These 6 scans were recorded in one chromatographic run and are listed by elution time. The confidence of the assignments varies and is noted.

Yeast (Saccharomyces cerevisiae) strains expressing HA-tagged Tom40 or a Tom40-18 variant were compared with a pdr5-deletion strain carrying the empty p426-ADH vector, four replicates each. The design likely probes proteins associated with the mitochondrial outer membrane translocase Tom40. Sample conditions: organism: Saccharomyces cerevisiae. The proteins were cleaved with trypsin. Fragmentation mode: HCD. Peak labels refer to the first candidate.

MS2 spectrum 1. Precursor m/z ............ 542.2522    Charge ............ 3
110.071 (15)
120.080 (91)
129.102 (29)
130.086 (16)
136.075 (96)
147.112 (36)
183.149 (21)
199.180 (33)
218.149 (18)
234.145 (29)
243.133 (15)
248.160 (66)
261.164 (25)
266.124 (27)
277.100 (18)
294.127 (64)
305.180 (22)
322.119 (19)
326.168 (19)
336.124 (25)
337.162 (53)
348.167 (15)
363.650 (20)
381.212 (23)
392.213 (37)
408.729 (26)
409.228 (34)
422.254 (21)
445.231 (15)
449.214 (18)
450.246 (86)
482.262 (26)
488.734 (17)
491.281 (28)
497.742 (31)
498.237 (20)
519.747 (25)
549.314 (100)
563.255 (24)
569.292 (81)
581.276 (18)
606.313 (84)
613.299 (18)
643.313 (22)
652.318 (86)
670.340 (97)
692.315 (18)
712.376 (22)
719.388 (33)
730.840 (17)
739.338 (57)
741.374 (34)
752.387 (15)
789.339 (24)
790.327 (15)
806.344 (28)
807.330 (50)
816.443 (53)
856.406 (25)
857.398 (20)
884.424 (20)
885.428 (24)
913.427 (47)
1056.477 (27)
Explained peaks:
147.112  y1 +K
248.160  y2 +T
752.387  y6
445.231  y7^2 +H
652.318  y11^2
739.338  y12^2 +C[+71.0371]
322.119  b2 +FC[+71.0371]
129.102  y1-18
130.086  y1-17
643.313  y11-18^2
730.840  y12-17^2
294.127  a2
110.071  imm H
120.080  imm F
Likeliest peptide: FC[+71.0371]GEIDHFKNDTK - probable
Neutral mass: 1623.735 Da

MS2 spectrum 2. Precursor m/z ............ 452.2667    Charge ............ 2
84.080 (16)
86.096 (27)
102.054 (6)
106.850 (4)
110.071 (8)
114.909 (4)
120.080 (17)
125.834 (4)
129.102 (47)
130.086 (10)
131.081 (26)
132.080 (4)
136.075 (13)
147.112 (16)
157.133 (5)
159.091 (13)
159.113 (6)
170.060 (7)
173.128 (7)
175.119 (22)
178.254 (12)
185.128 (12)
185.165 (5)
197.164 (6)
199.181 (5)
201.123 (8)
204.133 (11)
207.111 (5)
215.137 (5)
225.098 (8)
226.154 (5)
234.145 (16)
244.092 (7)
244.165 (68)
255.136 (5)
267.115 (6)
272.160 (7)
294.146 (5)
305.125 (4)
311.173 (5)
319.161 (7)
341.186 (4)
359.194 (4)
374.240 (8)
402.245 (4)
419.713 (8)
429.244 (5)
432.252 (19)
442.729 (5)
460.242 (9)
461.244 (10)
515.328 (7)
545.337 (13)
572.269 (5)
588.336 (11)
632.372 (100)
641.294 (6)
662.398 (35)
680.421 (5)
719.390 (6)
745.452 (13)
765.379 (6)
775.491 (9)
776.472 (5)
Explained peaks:
175.119  y1 +R
432.252  y4 +VAS
545.337  y5 +I
632.372  y6 +S
745.452  y7 +L
272.160  b3 +TGL
359.194  b4 +S
341.186  b4-18
131.081  a2
244.165  a3
86.096  imm L/I
Likeliest peptide: TGLSIVASR - probable
Modified residues: none; Explained intensity: 39%; Neutral mass: 902.519 Da; Order not fixed by the main ion series: T1-G2, V6-S8

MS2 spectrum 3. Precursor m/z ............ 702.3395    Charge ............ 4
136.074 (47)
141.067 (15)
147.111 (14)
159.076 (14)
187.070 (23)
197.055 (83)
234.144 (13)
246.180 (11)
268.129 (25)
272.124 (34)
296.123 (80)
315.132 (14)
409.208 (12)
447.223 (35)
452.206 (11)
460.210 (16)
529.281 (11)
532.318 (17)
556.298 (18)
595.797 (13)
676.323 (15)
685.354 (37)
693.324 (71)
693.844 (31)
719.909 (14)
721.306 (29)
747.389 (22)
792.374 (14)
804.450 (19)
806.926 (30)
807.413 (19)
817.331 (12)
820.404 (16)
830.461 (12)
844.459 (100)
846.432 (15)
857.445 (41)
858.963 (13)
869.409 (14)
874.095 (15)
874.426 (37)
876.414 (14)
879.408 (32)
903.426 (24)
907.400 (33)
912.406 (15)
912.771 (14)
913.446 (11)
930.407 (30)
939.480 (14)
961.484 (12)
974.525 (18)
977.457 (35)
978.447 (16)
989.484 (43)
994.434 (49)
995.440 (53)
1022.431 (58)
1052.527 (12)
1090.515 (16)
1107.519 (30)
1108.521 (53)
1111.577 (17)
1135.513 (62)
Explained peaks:
147.111  y1 +K
246.180  y2 +V
804.450  y8
556.298  y10^2 +HK[+42.0106]
719.909  y13^2 +EVV
806.926  y14^2 +C[+71.0371]
857.445  y15^2 +T
1052.527  y18^2 +NLY
874.095  y22^3
187.070  b2 +AD
930.407  b8
159.076  a2
136.074  imm Y
874.426  y22^3 isotope
Likeliest peptide: ADYESHNLYTC[+71.0371]EVVHK[+42.0106]TSSSPVVK - unlikely
Neutral mass: 2805.329 Da

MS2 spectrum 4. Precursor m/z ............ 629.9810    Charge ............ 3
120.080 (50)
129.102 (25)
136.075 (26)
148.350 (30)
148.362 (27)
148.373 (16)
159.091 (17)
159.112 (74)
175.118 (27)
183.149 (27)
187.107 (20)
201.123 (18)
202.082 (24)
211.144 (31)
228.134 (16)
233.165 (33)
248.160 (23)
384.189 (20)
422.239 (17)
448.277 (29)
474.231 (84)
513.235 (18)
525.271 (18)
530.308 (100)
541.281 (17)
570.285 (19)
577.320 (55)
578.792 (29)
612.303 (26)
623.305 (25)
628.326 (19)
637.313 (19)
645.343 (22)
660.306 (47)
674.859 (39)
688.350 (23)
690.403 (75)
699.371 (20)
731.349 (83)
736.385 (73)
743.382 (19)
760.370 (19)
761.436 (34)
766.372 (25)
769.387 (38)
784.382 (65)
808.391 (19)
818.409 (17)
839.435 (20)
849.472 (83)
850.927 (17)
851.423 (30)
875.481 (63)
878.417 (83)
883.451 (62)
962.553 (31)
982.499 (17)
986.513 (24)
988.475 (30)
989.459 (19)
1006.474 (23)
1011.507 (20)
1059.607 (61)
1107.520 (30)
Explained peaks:
175.118  y1 +R
645.343  y5
760.370  y6 +D
674.859  y11^2
851.423  y14^2 +SE(+23.96)L
187.107  b2 +SV
628.326  y5-17
982.499  b9-18
159.112  a2
159.091  imm W
Likeliest peptide: SVSELPILHQDWLNGR + an aluminium ion in place of three protons (+23.958 Da) (site open) - possible
Neutral mass: 1886.921 Da

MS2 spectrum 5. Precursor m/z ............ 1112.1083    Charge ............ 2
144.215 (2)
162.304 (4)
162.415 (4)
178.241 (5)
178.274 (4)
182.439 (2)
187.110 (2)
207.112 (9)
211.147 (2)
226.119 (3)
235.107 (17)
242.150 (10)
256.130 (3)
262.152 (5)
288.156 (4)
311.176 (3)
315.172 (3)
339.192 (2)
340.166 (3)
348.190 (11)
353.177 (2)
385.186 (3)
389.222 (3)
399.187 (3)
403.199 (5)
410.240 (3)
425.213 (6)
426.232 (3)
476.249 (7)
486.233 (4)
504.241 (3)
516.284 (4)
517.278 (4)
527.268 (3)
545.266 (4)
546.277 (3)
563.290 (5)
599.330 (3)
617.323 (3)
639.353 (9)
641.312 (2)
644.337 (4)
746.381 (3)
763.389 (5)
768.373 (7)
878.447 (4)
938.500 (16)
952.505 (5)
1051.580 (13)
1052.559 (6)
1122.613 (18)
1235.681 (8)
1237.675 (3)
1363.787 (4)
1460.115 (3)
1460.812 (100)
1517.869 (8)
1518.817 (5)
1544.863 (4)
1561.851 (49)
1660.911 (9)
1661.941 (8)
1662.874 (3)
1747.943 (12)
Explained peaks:
262.152  y2 +SR
425.213  y3 +Y
639.353  y5 +TL
938.500  y8 +GLE
1051.580  y9 +L
1122.613  y10 +A
1235.681  y11 +L
1460.812  y13 +PQ
1561.851  y14 +T
1660.911  y15 +V
1747.943  y16 +S
235.107  b2 +SF
348.190  b3 +L
476.249  b4 +Q
563.290  b5 +S
763.389  b7 +VT
545.266  b5-18
644.337  b6-18
746.381  b7-17
207.112  a2
226.119  int(PQ)
242.150  int(LQ)
288.156  int(SVT)
410.240  int(PQLA)
426.232  int(VTPQ)
Likeliest peptide: SFLQSVTPQLALGLETLYSR - confident
Modified residues: none; Explained intensity: 70%; Neutral mass: 2222.202 Da; Order not fixed by the main ion series: S1-F2, P8-Q9, G13-E15, T16-L17, S19-R20

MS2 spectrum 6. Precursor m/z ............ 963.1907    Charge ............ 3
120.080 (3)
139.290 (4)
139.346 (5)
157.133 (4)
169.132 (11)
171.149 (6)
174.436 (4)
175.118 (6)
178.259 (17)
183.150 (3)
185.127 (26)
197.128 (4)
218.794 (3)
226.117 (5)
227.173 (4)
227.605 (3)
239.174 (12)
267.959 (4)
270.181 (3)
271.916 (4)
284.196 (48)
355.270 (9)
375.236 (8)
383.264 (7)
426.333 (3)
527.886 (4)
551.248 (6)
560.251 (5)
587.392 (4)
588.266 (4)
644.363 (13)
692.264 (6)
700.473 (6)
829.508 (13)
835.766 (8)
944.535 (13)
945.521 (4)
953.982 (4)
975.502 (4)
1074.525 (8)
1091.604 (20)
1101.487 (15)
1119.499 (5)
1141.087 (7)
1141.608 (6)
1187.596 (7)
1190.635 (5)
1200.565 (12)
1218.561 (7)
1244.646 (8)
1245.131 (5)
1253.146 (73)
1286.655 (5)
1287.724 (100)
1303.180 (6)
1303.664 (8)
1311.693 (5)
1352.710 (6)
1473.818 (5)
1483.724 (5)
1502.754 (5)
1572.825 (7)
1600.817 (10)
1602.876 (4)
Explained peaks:
175.118  y1 +R
375.236  y3 +SL
587.392  y5 +VL
700.473  y6 +I
829.508  y7 +E
944.535  y8 +D
1091.604  y9 +F
1287.724  y11 +PV
644.363  y11^2
1473.818  y13 +SV
1253.146  y24^2
185.127  b2 +LA
284.196  b3 +V
383.264  b4 +V
1074.525  b11
1187.596  b12 +L
1286.655  b13 +V
1600.817  b17
1244.646  y24-17^2
157.133  a2
355.270  a4
1572.825  a17
169.132  int(VP-28)
197.128  int(VP)
226.117  int(PQ)
270.181  int(AVV)
588.266  int(PVFDE)
120.080  imm F
Likeliest peptide: LAVVPQGGNTDLVGASVPVFDEIVLSLR with a sodium ion in place of a proton (+21.982 Da); the site is not settled - probable
Neutral mass: 2886.550 Da